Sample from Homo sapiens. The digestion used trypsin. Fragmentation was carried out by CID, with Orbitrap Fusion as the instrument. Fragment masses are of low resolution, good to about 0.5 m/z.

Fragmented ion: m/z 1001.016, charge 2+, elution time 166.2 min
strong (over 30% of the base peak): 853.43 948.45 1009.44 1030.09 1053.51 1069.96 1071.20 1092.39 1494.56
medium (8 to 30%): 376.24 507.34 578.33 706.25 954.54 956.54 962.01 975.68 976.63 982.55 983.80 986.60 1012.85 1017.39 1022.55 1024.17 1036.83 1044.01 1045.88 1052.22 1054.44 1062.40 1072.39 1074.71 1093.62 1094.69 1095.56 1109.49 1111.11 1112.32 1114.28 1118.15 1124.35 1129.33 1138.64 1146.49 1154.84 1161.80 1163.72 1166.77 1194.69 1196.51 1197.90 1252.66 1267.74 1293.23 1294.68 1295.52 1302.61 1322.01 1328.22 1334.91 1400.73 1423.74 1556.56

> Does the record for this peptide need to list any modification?
The answer is yes: a TMT 6/10/11-plex tag on K15.

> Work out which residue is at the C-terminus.
The residue is lysine (K).

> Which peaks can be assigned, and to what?
y2 +MK[TMT6plex] (507.34) | y3 +A (578.33) | y5 +FQ (853.43) | y7 +SL (1053.51) | y8 +I (1166.77) | y9 +T (1267.74) | b8 (948.45) | b11 +SLF (1295.52) | b12 +Q (1423.74) | b13 +A (1494.56) | b9-H2O (1017.39) | y1 or b3 (376.24) | y4 or a6 (706.25) | y7 13C (1054.44)

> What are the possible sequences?
DPYTEQTISLFQAMK[TMT6plex] (prob. 0.99)

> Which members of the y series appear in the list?
y2, y3, y5, y7, y8 and y9.